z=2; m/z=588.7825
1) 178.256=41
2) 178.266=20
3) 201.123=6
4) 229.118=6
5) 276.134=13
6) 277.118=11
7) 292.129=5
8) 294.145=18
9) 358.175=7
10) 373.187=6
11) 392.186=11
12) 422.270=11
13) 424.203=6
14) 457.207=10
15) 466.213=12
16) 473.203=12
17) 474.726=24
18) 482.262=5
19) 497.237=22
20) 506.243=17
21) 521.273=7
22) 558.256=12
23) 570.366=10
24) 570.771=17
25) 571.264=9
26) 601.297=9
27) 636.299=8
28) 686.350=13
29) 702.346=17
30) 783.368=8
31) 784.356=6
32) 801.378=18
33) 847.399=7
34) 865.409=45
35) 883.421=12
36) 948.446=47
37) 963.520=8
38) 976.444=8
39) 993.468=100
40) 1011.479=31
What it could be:
* EVFDKTYQF | 99%
PTMs: none
Formula: C56H77N11O17
Theoretical neutral mass: 1175.5499 Da
Precursor error: +0.5 ppm
Backbone bonds with an ion: 7 of 8
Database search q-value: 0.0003
Observed mass: 1175.550 Da
Order taken from the database: E1-V2
Peaks accounted for:
y2+	294.15
y3+	457.21
y4+	558.26
y5+	686.35
y6+	801.38
y7+	948.45
y7++	474.73
b2+	229.12
b7+	883.42
b8+	1011.48
b8++	506.24
y2-H2O+	276.13
y2-NH3+	277.12
y6-H2O+	783.37
y6-NH3+	784.36
y6-H2O++	392.19
y7-NH3++	466.21
b3-H2O+	358.18
b4-H2O+	473.20
b5-H2O+	601.30
b6-H2O+	702.35
b7-H2O+	865.41
b8-H2O+	993.47
b8-H2O++	497.24
a2+	201.12
int YQ	292.13
int KTYQ	521.27

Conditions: The specimen is from Homo sapiens. Recorded for this sample: material: brain tumor tissue; clinical group: medulloblastoma; extract: HLA class I immunoprecipitation (W6/32). Protease treatment was omitted before the peptides were measured. MS instrument: Orbitrap Fusion Lumos | fragmentation: CID.